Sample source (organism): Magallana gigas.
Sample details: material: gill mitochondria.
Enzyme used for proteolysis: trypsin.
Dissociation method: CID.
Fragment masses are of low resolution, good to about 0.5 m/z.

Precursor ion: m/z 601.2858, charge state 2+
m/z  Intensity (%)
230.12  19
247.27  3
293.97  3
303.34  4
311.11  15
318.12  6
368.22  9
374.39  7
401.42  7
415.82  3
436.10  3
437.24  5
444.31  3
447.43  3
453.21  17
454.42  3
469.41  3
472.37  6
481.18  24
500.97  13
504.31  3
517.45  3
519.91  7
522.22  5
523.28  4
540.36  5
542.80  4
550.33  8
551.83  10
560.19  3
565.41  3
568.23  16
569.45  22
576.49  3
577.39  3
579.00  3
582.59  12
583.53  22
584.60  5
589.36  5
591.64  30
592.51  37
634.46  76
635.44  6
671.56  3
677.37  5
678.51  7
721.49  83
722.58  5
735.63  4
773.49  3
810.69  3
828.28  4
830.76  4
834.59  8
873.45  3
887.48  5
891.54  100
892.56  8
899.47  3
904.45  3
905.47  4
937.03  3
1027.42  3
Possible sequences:
1. YM(ox)GLSPYAQR	high, 99%
PTMs: oxidation on M2; Chemical formula: C53H80N14O16S; Theoretical neutral mass: 1200.5597 Da; Mass error: -2.2 ppm; Backbone bonds with an ion: 7 of 9; Residues the ladder does not order: Y1-M2, P6-Y7
Fragment assignments: y2+ 303.34 | y3+ 374.39 | y5+ 634.46 | y6+ 721.49 | y7+ 834.59 | y8+ 891.54 | b2+ 311.11 | b3+ 368.22 | b4+ 481.18 | b5+ 568.23 | b8+ 899.47 | b9+ 1027.42 | y8-H2O+ 873.45 | b5-H2O+ 550.33 | a4+ 453.21 | precursor-H2O++ 592.51 | y5+ M+1 635.44 | y6+ M+1 722.58 | y8+ M+1 892.56